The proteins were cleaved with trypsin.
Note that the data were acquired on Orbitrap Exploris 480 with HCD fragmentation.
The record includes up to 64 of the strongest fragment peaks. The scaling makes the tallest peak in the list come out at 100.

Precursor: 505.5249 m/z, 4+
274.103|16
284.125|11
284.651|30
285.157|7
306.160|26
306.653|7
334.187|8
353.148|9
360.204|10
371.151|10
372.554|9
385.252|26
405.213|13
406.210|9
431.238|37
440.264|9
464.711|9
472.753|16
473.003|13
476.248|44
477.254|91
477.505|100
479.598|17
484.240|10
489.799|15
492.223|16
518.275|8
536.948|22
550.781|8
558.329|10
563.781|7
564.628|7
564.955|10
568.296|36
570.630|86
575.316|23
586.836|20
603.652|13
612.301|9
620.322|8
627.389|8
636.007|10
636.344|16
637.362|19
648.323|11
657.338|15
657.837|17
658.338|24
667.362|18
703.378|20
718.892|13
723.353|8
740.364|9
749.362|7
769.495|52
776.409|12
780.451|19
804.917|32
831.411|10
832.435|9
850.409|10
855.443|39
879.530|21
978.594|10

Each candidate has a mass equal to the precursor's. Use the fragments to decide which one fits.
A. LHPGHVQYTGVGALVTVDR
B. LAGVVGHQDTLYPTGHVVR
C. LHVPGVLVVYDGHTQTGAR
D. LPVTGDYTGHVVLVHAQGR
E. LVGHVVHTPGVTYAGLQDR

The answer is LPVTGDYTGHVVLVHAQGR, option D. Matched b and y ions stand at 1 for A, 1 for B, 1 for C, 25 for D and 1 for E.

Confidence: confident, 99%
Ion assignments:
  274.103 internal TGD
  284.651 y5 2+
  334.187 y6 2+
  360.204 y3
  372.554 y10 3+
  431.238 y4
  440.264 y8 2+
  477.254 y18 4+
  477.505 y18 4+ 13C
  479.598 y13 3+
  489.799 y9 2+
  536.948 y15 3+
  558.329 y10 2+
  568.296 y5
  570.630 y16 3+
  586.836 y11 2+
  603.652 y17 3+
  620.322 b12 2+
  636.007 y18 3+
  636.344 y18 3+ 13C
  637.362 y12 2+
  667.362 y6
  718.892 y13 2+
  776.409 y14 2+
  780.451 y7
  804.917 y15 2+
  855.443 y16 2+
  879.530 y8
  978.594 y9
Probable second peptide in the scan: VVPDASLQQVATER/3 at m/z 504.94, with y3 405.213, y4 476.248, y5 575.316, y6 703.378